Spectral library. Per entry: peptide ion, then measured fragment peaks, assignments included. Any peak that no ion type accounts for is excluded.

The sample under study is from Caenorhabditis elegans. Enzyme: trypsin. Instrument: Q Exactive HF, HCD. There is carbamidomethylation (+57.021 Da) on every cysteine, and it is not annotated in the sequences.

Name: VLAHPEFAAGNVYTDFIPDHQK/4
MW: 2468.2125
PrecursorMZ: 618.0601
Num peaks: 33
172.072 11 internal GN
185.165 18 a2+
209.103 10 internal AH
213.160 6 b2+
243.109 8 internal AGN
266.124 6 internal HQ
275.171 5 y2+
312.659 9 y5++
350.145 8 internal PDH
362.134 5 internal YTD-H2O
364.150 8 internal TDF
380.145 8 internal YTD
393.261 6 a4+
412.230 23 y3+
421.255 12 b4+
478.203 11 internal PDHQ
554.282 9 b11++
603.817 6 b12++
606.299 12 y5-H2O+
624.310 100 y5+
632.304 5 y10++
647.351 7 b6+
737.394 14 y6+
794.419 14 b7+
865.456 21 b8+
884.462 12 y7+
936.494 8 b9+
993.515 11 b10+
999.489 14 y8+
1100.537 19 y9+
1107.558 23 b11+
1206.626 6 b12+
1263.600 10 y10+
Probability: 99%